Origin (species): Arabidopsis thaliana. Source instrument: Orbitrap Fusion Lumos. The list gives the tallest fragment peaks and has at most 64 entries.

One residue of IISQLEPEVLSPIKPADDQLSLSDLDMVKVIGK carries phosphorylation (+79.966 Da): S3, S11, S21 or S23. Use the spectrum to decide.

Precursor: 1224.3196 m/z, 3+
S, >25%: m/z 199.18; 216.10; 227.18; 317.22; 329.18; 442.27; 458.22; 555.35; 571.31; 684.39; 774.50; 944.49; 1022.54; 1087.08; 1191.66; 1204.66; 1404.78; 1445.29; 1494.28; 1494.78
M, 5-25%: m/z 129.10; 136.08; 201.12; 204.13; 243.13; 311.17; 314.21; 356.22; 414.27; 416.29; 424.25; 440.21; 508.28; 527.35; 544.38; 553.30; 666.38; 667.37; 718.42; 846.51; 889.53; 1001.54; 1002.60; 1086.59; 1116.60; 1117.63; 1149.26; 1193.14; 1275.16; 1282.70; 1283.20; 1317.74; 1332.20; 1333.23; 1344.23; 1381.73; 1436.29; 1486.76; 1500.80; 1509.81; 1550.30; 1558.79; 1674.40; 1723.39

There is a fit between b4 at 442.27, b6 at 684.39 and y27^2 at 1494.28 and S11, and none between b4 at 442.27, b6 at 684.39 and y27^2 at 1494.28 and S3. Evidence: y19^2 at 1022.54, y20^2 at 1086.59 and y13 at 1404.78. Fits S11. Does not fit S21. Compatible with y19^2 at 1022.54, y11 at 1204.66 and y13 at 1404.78: S11. Not compatible: S23. Site = S11; peptide = IISQLEPEVLS[+79.9663]PIKPADDQLSLSDLDMVKVIGK.

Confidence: 0.99
Ion assignments:
129.10,y1-H2O
199.18,a2
201.12,int IS
204.13,y2
216.10,int SQ
227.18,b2
243.13,int LE
311.17,int ISQ-H2O
314.21,b3
317.22,y3
329.18,int ISQ
414.27,a4
416.29,y4
424.25,b4-H2O
442.27,b4
458.22,int SQLE
527.35,y5-NH3
544.38,y5
555.35,b5
666.38,b6-H2O
667.37,b6-NH3
684.39,b6
774.50,y7
889.53,y8
1002.60,y9
1022.54,y19^2
1086.59,y20^2
1087.08,y20^2 M+1
1117.63,y10
1191.66,y22^2
1204.66,y11
1275.16,y23^2
1282.70,y24-H3PO4^2
1283.20,y24-H3PO4^2 M+1
1317.74,y12
1404.78,y13
1445.29,y27-H3PO4^2
1494.28,y27^2
1494.78,y27^2 M+1
1509.81,y28-H3PO4^2
1550.30,y28-NH3^2
1558.79,y28^2